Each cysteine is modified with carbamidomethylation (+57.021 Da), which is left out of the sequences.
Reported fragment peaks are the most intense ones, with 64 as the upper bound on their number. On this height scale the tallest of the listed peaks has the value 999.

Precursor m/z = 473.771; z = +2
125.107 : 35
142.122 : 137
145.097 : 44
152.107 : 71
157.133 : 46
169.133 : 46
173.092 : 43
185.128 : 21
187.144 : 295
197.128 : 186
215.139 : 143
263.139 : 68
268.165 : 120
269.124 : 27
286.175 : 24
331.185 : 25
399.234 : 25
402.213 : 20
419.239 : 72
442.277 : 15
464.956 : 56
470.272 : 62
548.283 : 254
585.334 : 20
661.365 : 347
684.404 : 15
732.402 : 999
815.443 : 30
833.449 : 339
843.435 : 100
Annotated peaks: 263.139 y2 +PF, 419.239 y3 +R, 548.283 y4 +E, 661.365 y5 +L, 331.185 y5^2, 732.402 y6 +A, 833.449 y7 +T, 215.139 b2 +LT, 286.175 b3 +A, 684.404 b6 +LER, 402.213 y3-NH3, 815.443 y7-H2O, 197.128 b2-H2O, 268.165 b3-H2O, 187.144 a2, 145.097 internal TA-CO, 157.133 internal AL-CO, 173.092 internal TA, 185.128 internal AL, 399.234 internal LER, 470.272 internal ALER
Peptide candidates:
* LTALERPF (confidence 99%)
Mods: none
Intensity explained: 86%
Protein match: Cilia- and flagella-associated protein 119 (CFAP119, A1A4V9)
Location: 312-319
Taxon: Homo sapiens

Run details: Sampled organism(s): Homo sapiens. Ion dissociation was performed by HCD.